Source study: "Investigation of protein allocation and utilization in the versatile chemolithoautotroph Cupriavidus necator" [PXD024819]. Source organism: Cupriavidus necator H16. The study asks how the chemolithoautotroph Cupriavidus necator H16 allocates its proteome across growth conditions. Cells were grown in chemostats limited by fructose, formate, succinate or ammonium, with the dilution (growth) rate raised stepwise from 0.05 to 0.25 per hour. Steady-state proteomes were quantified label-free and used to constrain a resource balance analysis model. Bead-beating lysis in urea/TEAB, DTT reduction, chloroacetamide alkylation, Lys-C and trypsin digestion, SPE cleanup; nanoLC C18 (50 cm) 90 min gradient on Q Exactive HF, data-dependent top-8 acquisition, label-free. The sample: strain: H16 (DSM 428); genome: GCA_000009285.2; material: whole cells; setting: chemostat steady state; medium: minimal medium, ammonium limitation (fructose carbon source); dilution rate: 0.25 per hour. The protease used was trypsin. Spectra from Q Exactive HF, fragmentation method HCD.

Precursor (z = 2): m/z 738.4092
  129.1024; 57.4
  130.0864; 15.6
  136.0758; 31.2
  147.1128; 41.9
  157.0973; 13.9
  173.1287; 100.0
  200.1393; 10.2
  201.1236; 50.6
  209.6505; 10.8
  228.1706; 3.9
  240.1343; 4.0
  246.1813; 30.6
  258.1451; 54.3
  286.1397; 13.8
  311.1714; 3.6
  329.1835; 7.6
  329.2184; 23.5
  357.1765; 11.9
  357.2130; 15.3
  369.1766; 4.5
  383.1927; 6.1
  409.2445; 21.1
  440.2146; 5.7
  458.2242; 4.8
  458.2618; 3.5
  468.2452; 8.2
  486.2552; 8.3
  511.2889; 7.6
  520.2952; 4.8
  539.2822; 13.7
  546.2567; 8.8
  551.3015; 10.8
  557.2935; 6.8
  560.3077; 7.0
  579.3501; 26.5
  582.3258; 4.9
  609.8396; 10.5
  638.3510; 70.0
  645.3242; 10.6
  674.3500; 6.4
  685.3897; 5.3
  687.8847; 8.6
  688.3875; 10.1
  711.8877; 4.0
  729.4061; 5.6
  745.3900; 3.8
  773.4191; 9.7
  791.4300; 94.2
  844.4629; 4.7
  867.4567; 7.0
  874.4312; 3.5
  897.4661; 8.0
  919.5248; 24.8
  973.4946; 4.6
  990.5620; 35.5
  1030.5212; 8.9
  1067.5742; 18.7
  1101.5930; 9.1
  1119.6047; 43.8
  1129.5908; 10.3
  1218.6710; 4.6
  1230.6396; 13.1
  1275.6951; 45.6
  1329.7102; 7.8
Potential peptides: {"TVGVEAKPDGIYVK": "99%"}
Calculated monoisotopic mass: 1474.8031 Da
Precursor mass error: +0.5 ppm
Backbone bonds with an ion: 11 of 13
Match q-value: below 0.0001
Taxon: Cupriavidus necator
Neutral mass: 1474.804 Da
Marked peaks:
  129.1024; 57.4 = y1-H2O
  130.0864; 15.6 = y1-NH3
  136.0758; 31.2 = imm Y
  147.1128; 41.9 = y1
  157.0973; 13.9 = int. VG
  173.1287; 100.0 = a2
  200.1393; 10.2 = int. AK
  201.1236; 50.6 = b2
  209.6505; 10.8 = ?
  228.1706; 3.9 = y2-H2O
  240.1343; 4.0 = b3-H2O
  246.1813; 30.6 = y2
  258.1451; 54.3 = b3
  286.1397; 13.8 = int. GVE
  311.1714; 3.6 = int. EAK-H2O
  329.1835; 7.6 = int. EAK
  329.2184; 23.5 = a4
  357.1765; 11.9 = int. GVEA
  357.2130; 15.3 = b4
  369.1766; 4.5 = ?
  383.1927; 6.1 = int. PDGI
  409.2445; 21.1 = y3
  440.2146; 5.7 = ?
  458.2242; 4.8 = ?
  458.2618; 3.5 = a5
  468.2452; 8.2 = b5-H2O
  486.2552; 8.3 = b5
  511.2889; 7.6 = ?
  520.2952; 4.8 = ?
  539.2822; 13.7 = b6-H2O
  546.2567; 8.8 = int. PDGIY
  551.3015; 10.8 = y10-H2O^2
  557.2935; 6.8 = b6
  560.3077; 7.0 = y10^2
  579.3501; 26.5 = y5
  582.3258; 4.9 = ?
  609.8396; 10.5 = y11^2
  638.3510; 70.0 = y12^2
  645.3242; 10.6 = int. PDGIYV
  674.3500; 6.4 = ?
  685.3897; 5.3 = b7
  687.8847; 8.6 = y13^2
  688.3875; 10.1 = y13^2 iso1
  711.8877; 4.0 = ?
  729.4061; 5.6 = parent-H2O^2
  745.3900; 3.8 = ?
  773.4191; 9.7 = y7-H2O
  791.4300; 94.2 = y7
  844.4629; 4.7 = ?
  867.4567; 7.0 = ?
  874.4312; 3.5 = ?
  897.4661; 8.0 = b9
  919.5248; 24.8 = y8
  973.4946; 4.6 = ?
  990.5620; 35.5 = y9
  1030.5212; 8.9 = ?
  1067.5742; 18.7 = b11
  1101.5930; 9.1 = y10-H2O
  1119.6047; 43.8 = y10
  1129.5908; 10.3 = ?
  1218.6710; 4.6 = y11
  1230.6396; 13.1 = b12
  1275.6951; 45.6 = y12
  1329.7102; 7.8 = b13